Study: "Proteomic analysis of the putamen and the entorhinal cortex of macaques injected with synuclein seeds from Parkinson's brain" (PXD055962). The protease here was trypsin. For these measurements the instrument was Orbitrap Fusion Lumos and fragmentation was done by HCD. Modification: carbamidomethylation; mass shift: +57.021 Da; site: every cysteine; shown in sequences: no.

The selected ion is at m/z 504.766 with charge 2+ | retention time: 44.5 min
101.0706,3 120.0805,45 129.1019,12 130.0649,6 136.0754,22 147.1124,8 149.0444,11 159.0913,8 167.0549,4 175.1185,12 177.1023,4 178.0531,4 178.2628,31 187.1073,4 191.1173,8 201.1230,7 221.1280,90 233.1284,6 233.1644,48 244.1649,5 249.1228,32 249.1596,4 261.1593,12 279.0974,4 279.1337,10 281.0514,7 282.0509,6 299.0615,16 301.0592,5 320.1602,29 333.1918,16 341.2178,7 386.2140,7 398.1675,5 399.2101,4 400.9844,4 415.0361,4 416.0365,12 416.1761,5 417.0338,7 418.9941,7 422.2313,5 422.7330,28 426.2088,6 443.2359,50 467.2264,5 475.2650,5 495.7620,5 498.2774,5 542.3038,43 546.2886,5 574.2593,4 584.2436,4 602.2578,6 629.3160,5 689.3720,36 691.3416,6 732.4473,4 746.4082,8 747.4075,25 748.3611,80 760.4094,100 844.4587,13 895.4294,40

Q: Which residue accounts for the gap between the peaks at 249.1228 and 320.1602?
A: Here the gap is 71.0374, a match for alanine (A) with its residue mass of 71.0371.

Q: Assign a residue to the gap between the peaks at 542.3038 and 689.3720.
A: They sit 147.0682 apart, and that matches phenylalanine (F) (residue mass 147.0684).

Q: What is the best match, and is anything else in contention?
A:
#1 TFAFVGPNR (99%)

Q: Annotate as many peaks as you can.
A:
| m/z | ion |
|---|---|
| 120.0805 | Imm-F |
| 175.1185 | y1 |
| 221.1280 | a2 |
| 249.1228 | b2 |
| 320.1602 | b3 |
| 386.2140 | y3 |
| 426.2088 | y4-NH3 |
| 443.2359 | y4 |
| 467.2264 | b4 |
| 495.7620 | prec-H2O 2+ |
| 542.3038 | y5 |
| 689.3720 | y6 |
| 760.4094 | y7 |

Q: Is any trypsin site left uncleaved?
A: No, none.

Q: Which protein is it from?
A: NADH dehydrogenase [ubiquinone] 1 alpha subcomplex subunit 9, mitochondrial (NDUFA9, A0A096MT44, Papio anubis), residues 262 to 270.

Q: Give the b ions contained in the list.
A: b2, b3 and b4.